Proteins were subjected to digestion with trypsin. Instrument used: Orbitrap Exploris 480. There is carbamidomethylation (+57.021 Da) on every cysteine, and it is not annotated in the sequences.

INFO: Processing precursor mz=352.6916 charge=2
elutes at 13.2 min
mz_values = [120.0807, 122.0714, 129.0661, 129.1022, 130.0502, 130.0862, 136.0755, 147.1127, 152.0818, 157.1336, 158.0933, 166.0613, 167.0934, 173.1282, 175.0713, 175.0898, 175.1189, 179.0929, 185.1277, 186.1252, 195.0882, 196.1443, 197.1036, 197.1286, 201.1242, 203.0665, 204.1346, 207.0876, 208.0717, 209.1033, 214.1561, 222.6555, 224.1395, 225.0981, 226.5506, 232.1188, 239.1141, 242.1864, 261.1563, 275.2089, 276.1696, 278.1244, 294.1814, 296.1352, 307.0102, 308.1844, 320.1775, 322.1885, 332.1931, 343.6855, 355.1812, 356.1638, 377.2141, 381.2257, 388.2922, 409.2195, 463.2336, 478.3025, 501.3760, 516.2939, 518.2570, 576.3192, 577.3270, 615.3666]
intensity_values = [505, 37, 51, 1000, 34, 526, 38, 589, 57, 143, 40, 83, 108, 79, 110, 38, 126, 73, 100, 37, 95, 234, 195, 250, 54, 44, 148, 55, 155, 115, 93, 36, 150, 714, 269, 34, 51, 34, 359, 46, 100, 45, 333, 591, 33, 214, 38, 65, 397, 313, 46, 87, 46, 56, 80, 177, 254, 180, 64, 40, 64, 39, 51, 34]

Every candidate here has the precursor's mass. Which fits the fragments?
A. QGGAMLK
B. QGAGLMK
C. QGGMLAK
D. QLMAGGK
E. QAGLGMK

Choice D (QLMAGGK). Matched b and y ion counts: 2 for A, 2 for B, 2 for C, 7 for D and 2 for E.

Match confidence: 99%
Peaks accounted for: 129.1022: y1-H2O; 130.0862: y1-NH3; 147.1127: y1; 186.1252: y2-H2O; 204.1346: y2; 214.1561: a2; 224.1395: b2-H2O; 232.1188: y5++; 261.1563: y3; 332.1931: y4; 343.6855: p-H2O++; 355.1812: b3-H2O; 356.1638: b3-NH3; 463.2336: y5; 576.3192: y6